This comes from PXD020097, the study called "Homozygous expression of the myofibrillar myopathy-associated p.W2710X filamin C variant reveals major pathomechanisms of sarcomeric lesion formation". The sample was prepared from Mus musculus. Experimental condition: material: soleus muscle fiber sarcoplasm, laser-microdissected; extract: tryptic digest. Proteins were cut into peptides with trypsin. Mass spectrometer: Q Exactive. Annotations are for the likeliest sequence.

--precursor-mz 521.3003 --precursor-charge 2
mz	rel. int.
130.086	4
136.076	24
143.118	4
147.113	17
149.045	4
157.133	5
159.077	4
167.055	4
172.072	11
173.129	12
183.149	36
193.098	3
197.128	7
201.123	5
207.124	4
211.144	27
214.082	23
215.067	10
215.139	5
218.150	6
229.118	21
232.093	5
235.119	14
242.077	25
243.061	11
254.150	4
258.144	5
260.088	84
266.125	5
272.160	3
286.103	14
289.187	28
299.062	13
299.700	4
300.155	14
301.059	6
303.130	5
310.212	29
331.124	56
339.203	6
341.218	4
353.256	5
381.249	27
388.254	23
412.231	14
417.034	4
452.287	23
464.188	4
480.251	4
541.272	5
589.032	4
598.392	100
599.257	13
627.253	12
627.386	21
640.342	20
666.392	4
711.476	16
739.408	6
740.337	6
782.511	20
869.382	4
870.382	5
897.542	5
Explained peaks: y1 147.113, y2 218.150, y3 289.187, y4 388.254, y6 598.392, y6^2 299.700, y7 711.476, y8 782.511, y9 897.542, b2 260.088, b3 331.124, y1-17 130.086, y2-17 201.123, y3-17 272.160, b2-18 242.077, a2 232.093, a3 303.130, internal IP-28 183.149, internal IP 211.144, internal DAI 300.155, internal PIV 310.212, internal PIVA 381.249, internal PIVAA 452.287
Proposed peptide: (cam)-SDAIPIVAAK [strong]
Mods: carbamidomethylation on the N-terminus
Molecular formula: C46H80N12O15
Intensity explained: 61%
Bonds covered: 8 of 9
Neutral mass: 1040.586 Da